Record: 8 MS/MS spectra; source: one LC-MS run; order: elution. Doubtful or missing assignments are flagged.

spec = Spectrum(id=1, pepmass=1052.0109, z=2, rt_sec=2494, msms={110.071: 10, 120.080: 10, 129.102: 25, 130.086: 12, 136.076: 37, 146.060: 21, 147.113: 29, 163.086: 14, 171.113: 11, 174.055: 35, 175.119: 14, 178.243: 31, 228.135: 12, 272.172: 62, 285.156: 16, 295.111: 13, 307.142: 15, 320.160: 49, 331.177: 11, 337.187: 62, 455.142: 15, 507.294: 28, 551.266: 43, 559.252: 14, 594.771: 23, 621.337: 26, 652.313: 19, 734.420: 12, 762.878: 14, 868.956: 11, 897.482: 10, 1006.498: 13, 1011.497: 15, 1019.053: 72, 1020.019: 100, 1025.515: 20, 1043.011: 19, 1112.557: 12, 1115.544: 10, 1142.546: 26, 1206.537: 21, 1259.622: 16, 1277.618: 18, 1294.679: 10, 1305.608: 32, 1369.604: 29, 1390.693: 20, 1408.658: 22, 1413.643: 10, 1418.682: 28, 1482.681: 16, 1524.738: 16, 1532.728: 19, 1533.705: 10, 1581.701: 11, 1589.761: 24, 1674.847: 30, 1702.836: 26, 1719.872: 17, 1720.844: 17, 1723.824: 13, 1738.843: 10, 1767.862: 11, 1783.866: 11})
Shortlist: {"M(+15.99)SDADRLQTTAYLNGIW(+3.99)K": "40%"}
Measured neutral mass: 2102.007 Da
Identified fragments: 1020.019 [precursor-64(2+)] | 337.187 [y2] | 320.160 [y2-17] | 136.076 [imm. Y] | 1305.608 [b12-64] | 1369.604 [b12] | 147.113 [y1] | 507.294 [y4] | 1418.682 [b13-64] | 1142.546 [b11-64] | 621.337 [y5] | 1702.836 [b16-64] | 129.102 [y1-18] | 1589.761 [b15-64] | 594.771 [b11-18(2+)] | 1206.537 [b11] | 1043.011 [precursor-18(2+)] | 1532.728 [b14-64] | 285.156 [internal-LNG] | 1482.681 [b13] | 559.252 [b10-18(2+)] | 734.420 [y6] | 130.086 [y1-17] | 868.956 [y15-17(2+)] | 897.482 [y7]

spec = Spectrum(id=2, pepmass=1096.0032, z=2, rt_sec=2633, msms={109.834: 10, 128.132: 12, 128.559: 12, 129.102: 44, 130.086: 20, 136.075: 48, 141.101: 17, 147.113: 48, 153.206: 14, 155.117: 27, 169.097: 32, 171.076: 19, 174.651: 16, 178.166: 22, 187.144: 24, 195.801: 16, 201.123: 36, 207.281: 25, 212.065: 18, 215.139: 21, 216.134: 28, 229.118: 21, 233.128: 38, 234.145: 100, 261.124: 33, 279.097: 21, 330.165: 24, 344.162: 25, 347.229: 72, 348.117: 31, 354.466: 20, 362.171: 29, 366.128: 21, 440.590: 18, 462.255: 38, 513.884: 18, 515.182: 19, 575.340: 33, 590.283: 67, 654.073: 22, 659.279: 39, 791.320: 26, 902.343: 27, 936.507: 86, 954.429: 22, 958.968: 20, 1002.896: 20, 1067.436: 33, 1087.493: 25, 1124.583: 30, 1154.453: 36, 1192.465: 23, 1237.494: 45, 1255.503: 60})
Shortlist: {"K(+58.01)GWNDC(+57.02)TFSTPYTLDLSK": "35%"}
Measured neutral mass: 2189.992 Da
Identified fragments: 234.145 [y2] | 936.507 [y8] | 347.229 [y3] | 590.283 [internal-PYTLD] | 1255.503 [b10] | 147.113 [y1] | 136.075 [imm. Y] | 1237.494 [b10-18] | 129.102 [y1-18] | 659.279 [b5] | 233.128 [internal-PY-28] | 462.255 [y4] | 1154.453 [b9] | 201.123 [internal-LS] | 261.124 [internal-PY] | 575.340 [y5] | 1124.583 [y10] | 362.171 [internal-TPY] | 216.134 [a2] | 902.343 [b7-18] | 1087.493 [precursor-17(2+)] | 344.162 [internal-TPY-18] | 330.165 [internal-TLD] | 187.144 [internal-TL-28] | 229.118 [internal-LD] | 215.139 [internal-TL] | 130.086 [y1-17]

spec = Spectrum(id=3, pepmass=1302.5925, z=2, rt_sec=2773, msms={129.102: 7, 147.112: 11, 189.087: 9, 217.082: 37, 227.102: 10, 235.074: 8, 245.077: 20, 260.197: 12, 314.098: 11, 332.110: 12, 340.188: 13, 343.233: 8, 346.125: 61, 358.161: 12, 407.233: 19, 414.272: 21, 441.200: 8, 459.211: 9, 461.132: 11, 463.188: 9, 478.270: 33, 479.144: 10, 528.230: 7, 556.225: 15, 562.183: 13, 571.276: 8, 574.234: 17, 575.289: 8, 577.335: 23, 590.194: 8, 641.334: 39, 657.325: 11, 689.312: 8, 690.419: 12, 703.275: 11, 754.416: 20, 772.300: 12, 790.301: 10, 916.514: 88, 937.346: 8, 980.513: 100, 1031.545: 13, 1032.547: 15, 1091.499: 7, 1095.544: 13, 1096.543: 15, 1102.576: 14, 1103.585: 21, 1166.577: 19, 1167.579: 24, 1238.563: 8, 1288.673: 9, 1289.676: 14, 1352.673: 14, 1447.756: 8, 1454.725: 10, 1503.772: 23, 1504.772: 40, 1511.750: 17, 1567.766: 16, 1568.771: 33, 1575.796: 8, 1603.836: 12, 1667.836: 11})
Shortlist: {"TDEIDESMLGGTSVADPELYAM(+15.99)LK picked at isotope +3": "90%"}
Molecular formula: C110H177N25O43S2; Matched intensity: 82%; Cleavages seen: 16 of 23; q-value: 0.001; Source protein: DNA helicase RecQ (recQ, A0A2D3NBG5); Taxon: Prevotella intermedia; Measured neutral mass: 2603.170 Da (M+3 peak); Order not fixed by the main ion series: T1-D2, S7-L9, G10-T12, S13-V14, P17-E18
Identified fragments: 980.513 [y8] | 916.514 [y8-64] | 346.125 [b3] | 1504.772 [y15-64 iso1] | 641.334 [y5] | 217.082 [b2] | 1568.771 [y15 iso1] | 478.270 [y4] | 1167.579 [y10 iso1] | 577.335 [y5-64] | 1503.772 [y15-64] | 1103.585 [y10-64 iso1] | 414.272 [y4-64] | 245.077 [internal-DE] | 754.416 [y6] | 1166.577 [y10] | 407.233 [y3] | 574.234 [b5] | 1567.766 [y15] | 1096.543 [y9 iso1] | 556.225 [b5-18] | 1032.547 [y9-64 iso1] | 1289.676 [y12-64 iso1] | 1352.673 [y12] | 1102.576 [y10-64] | 1095.544 [y9] | 1031.545 [y9-64] | 340.188 [internal-PEL] | 332.110 [internal-DES] | 358.161 [internal-DEI] | 690.419 [y6-64] | 772.300 [b7-18] | 260.197 [y2] | 314.098 [internal-DES-18] | 703.275 [b6] | 147.112 [y1] | 227.102 [internal-PE] | 459.211 [b4] | 1288.673 [y12-64] | 189.087 [a2] | 441.200 [b4-18] | 343.233 [y3-64] | 129.102 [y1-18]

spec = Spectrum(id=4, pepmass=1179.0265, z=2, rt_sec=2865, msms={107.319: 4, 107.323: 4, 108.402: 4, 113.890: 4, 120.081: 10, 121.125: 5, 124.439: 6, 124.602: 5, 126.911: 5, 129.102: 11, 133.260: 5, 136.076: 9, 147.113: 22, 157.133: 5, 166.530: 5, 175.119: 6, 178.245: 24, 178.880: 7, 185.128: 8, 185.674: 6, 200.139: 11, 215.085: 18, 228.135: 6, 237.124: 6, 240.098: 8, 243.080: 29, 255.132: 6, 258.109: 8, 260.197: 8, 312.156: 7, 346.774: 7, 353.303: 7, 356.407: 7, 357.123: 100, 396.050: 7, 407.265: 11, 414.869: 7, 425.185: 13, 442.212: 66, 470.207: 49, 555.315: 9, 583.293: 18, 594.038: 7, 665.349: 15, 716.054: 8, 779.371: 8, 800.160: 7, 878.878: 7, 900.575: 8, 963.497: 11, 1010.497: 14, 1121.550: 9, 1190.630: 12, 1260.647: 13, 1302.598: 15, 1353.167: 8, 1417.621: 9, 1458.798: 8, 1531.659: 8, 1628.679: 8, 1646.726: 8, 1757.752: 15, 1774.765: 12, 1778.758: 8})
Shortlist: {"C(+39.99)VNIIENNDYEGC(+57.02)KEEFLK": "75%"}
Measured neutral mass: 2356.038 Da
Identified fragments: 357.123 [b3] | 442.212 [a4] | 470.207 [b4] | 243.080 [b2] | 147.113 [y1] | 583.293 [b5] | 215.085 [a2] | 1757.752 [y14-17] | 1302.598 [y10] | 665.349 [y5] | 1010.497 [y8] | 1774.765 [y14] | 200.139 [internal-NI-28] | 129.102 [y1-18] | 407.265 [y3] | 120.081 [imm. F] | 1417.621 [y11] | 136.076 [imm. Y] | 260.197 [y2] | 1531.659 [y12] | 1628.679 [y13-17] | 878.878 [y14-18(2+)] | 228.135 [internal-NI]

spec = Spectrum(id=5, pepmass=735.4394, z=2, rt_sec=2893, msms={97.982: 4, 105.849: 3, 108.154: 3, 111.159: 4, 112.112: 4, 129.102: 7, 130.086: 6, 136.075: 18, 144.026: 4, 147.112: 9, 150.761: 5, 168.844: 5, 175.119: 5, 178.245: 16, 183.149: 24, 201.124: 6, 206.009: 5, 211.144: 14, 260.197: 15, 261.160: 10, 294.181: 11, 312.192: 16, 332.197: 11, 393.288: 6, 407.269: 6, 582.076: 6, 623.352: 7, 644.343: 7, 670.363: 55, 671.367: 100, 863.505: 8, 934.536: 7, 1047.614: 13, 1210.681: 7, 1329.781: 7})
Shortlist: {"(+26.02)-ALTLSHLTAIYIK": "80%"}
Measured neutral mass: 1468.864 Da
Identified fragments: 183.149 [a2] | 136.075 [imm. Y] | 312.192 [b3] | 260.197 [y2] | 211.144 [b2] | 1047.614 [b10] | 294.181 [b3-18] | 147.112 [y1] | 863.505 [b8] | 129.102 [y1-18] | 934.536 [b9] | 1210.681 [b11] | 407.269 [b4-18] | 130.086 [y1-17]

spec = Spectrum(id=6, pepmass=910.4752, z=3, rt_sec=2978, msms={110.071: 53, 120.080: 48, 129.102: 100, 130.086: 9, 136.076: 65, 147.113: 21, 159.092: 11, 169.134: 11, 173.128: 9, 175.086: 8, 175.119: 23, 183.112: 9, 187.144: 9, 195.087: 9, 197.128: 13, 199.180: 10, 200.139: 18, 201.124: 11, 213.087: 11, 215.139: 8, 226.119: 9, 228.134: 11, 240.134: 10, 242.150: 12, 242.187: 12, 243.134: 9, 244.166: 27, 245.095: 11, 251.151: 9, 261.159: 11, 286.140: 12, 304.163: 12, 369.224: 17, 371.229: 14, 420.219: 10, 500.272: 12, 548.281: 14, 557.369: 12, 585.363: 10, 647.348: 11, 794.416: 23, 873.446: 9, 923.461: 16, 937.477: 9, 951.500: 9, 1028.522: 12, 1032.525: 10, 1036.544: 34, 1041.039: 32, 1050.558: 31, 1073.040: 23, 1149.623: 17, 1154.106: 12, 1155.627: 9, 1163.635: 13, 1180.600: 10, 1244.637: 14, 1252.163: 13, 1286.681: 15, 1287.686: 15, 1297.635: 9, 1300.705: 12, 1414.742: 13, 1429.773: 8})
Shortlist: {"IKETLPM(+15.99)TEE(+14.02)IQHIIEFVQASSR": "40%", "IKETLPM(+15.99)TE(+14.02)EIQHIIEFVQASSR": "40%"}
Measured neutral mass: 2728.404 Da
Identified fragments under the best match: 110.071 [imm. H] | 120.080 [imm. F] | 1036.544 [y9] | 1041.039 [y18-64(2+)] | 1073.040 [y18(2+)] | 175.119 [y1] | 794.416 [y7] | 1149.623 [y10] | 923.461 [y8] | 1287.686 [y11 iso1] | 1286.681 [y11] | 371.229 [b3] | 548.281 [y5] | 1244.637 [y21(2+)] | 1414.742 [y12] | 557.369 [a5] | 242.187 [b2] | 647.348 [y6] | 585.363 [b5] | 420.219 [y4]

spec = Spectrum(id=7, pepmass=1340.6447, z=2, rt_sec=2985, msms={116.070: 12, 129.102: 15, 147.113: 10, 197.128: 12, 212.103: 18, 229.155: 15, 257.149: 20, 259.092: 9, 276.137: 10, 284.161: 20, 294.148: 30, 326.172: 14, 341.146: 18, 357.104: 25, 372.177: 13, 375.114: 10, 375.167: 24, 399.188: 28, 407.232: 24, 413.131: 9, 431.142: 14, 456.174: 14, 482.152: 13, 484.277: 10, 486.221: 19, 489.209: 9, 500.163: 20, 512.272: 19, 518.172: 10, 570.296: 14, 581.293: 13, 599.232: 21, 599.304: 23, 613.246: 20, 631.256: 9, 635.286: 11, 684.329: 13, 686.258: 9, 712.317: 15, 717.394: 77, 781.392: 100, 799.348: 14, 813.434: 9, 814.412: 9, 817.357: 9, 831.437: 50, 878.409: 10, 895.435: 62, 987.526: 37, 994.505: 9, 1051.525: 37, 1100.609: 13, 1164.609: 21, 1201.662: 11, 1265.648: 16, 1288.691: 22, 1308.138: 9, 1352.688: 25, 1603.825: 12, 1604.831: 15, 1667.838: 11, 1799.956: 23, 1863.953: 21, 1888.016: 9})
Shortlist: {"IE(+14.02)DDGSVSPVSDISTLGVNPNYLM(+15.99)K": "85%"}
Molecular formula: C115H186N28O43S; Matched intensity: 79%; Cleavages seen: 16 of 24; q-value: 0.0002; Measured neutral mass: 2679.275 Da; Order not fixed by the main ion series: I1-E2, D4-S6, V7-S8, P9-V10, S11-I13, P20-N21
Identified fragments: 781.392 [y6] | 717.394 [y6-64] | 895.435 [y7] | 831.437 [y7-64] | 987.526 [y9-64] | 1051.525 [y9] | 294.148 [y2] | 399.188 [internal-PVSD] | 1352.688 [y12] | 407.232 [y3] | 375.167 [internal-PNY] | 1799.956 [y17-64] | 599.304 [internal-PVSDIS] | 1288.691 [y12-64] | 1863.953 [y17] | 1164.609 [y10] | 257.149 [b2] | 284.161 [internal-VSP] | 613.246 [b6-18] | 512.272 [internal-PVSDI] | 212.103 [internal-NP] | 1265.648 [y11] | 712.317 [b7-18] | 229.155 [a2] | 1604.831 [y15-64 iso1] | 129.102 [y1-18] | 431.142 [internal-E(+14.02)DDG] | 570.296 [y4] | 799.348 [b8-18] | 372.177 [b3] | 1100.609 [y10-64] | 1603.825 [y15-64] | 197.128 [internal-PV] | 1201.662 [y11-64] | 635.286 [internal-PNYLM(+15.99)] | 1667.838 [y15] | 878.409 [y7-17] | 147.113 [y1] | 375.114 [internal-DDGS] | 276.137 [y2-18] | 631.256 [b6] | 817.357 [b8] | 259.092 [internal-E(+14.02)D] | 489.209 [internal-NPNY] | 994.505 [y8]

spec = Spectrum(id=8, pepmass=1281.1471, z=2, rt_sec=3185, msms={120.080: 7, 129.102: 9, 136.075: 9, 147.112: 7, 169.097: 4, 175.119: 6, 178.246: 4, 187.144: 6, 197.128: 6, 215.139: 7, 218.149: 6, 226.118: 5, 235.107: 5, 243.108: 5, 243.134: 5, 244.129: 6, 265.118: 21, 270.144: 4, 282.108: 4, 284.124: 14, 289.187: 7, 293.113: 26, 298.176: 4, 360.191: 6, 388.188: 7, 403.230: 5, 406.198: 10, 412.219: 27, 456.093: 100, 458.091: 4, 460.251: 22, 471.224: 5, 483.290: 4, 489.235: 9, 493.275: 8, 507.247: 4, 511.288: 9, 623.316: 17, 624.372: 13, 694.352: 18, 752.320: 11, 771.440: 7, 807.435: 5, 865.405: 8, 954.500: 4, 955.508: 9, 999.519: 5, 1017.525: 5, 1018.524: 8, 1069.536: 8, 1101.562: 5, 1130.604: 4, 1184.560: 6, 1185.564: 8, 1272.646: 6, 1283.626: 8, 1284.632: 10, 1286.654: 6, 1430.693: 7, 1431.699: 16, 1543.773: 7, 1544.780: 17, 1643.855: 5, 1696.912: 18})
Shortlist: {"EYLTPADKVLFVDDFLAYGNAAK picked at isotope +1": "99%"}
Molecular formula: C120H178N26O36; Matched intensity: 60%; Cleavages seen: 17 of 22; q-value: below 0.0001; Source protein: Xanthine phosphoribosyltransferase (xpt, A0A246EUL4); Taxon: Prevotella intermedia; Measured neutral mass: 2560.280 Da (M+1 peak); Order not fixed by the main ion series: E1-Y2, P5-V9
Identified fragments: 412.219 [internal-PADK] | 293.113 [b2] | 460.251 [y5] | 265.118 [a2] | 694.352 [y7] | 1544.780 [y14 iso1] | 623.316 [y6] | 1431.699 [y13 iso1] | 284.124 [internal-PAD] | 624.372 [internal-PADKVL] | 1284.632 [y12 iso1] | 406.198 [b3] | 489.235 [b4-18] | 136.075 [imm. Y] | 511.288 [internal-PADKV] | 955.508 [y9 iso1] | 129.102 [y1-18] | 1185.564 [y11 iso1] | 1069.536 [y10] | 1283.626 [y12] | 1018.524 [y19-18(2+)] | 1430.693 [y13] | 289.187 [y3] | 120.080 [imm. F] | 147.112 [y1] | 388.188 [b3-18] | 1543.773 [y14] | 218.149 [y2] | 1184.560 [y11] | 807.435 [y8] | 403.230 [y4] | 999.519 [b9-18] | 1017.525 [b9] | 243.108 [internal-GNA] | 954.500 [y9] | 270.144 [internal-TPA] | 507.247 [b4] | 1130.604 [b10]

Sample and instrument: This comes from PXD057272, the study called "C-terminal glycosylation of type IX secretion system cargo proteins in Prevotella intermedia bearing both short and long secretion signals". The sample is from Prevotella intermedia ATCC 25611 = DSM 20706. Proteins were cut into peptides with trypsin. These spectra were measured on Orbitrap Fusion Lumos.